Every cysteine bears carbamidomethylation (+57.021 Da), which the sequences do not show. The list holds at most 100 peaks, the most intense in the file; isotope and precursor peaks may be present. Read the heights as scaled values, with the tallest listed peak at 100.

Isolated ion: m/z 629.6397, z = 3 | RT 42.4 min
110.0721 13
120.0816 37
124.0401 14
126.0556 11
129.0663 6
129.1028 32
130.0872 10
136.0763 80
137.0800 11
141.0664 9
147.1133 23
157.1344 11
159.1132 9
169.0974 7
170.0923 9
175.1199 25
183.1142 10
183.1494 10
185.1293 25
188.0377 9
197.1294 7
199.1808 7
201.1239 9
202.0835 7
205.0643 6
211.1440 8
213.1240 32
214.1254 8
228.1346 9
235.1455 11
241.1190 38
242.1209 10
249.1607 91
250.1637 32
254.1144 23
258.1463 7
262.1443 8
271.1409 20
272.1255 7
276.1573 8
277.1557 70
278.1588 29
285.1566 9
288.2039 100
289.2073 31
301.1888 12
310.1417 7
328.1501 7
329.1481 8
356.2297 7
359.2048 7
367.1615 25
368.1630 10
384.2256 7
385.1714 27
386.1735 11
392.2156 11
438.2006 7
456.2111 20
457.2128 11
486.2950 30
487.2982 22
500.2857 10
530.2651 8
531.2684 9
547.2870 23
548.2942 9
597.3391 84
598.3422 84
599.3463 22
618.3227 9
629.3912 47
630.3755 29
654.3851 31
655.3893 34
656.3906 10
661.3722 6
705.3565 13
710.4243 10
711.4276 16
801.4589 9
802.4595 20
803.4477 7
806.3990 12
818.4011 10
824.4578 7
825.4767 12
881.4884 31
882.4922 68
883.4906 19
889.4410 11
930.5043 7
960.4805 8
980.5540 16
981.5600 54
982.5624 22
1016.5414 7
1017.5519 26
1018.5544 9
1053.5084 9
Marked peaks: y1+ +R at 175.1199; y3+ +PS at 359.2048; y5+ +ST at 547.2870; y6+ +A at 618.3227; y7+ +S at 705.3565; y8+ +T at 806.3990; b2+ +[+42.0106]-TQ at 272.1255; b2-H2O+ at 254.1144; F immonium at 120.0816; Y immonium at 136.0763; Y immonium isotope at 137.0800; y5+ isotope at 548.2942
Match: [+42.0106]-TQINFNASYTSASTPSR 0.90
PTMs: acetylation on the N-terminus; Molecular formula: C80H123N23O30; Calculated mass: 1885.8806 Da; Bonds covered: 7 of 16; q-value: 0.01
Probable second peptide in the scan: IYVGNLPPDIR (2+), giving b2+ at 277.1557; y2+ at 288.2039; y4+ at 500.2857; y5+ at 597.3391; y6+ at 710.4243; y8+ at 881.4884; y9+ at 980.5540

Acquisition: The proteins underwent trypsin digestion. Setup: Q Exactive HF-X, HCD.